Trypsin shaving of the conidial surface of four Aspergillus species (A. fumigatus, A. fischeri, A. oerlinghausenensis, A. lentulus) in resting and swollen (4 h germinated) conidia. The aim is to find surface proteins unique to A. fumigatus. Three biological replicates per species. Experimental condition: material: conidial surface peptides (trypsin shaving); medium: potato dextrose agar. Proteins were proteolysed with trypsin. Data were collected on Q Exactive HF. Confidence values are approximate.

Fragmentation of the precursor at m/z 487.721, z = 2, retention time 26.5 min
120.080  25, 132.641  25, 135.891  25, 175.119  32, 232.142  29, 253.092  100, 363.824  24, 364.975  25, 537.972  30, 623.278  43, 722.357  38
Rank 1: DHVDFEGR
Confidence: very strong, 99%
Chemical formula: C41H59N13O15
Explained intensity: 67%
Observed mass: 973.427 Da
Stretches of unproven order: D1-H2, D4-E6
Annotated peaks:
m/z 175.119: y_1
m/z 232.142: y_2
m/z 623.278: y_5
m/z 722.357: y_6
m/z 253.092: b_2
m/z 120.080: imm. F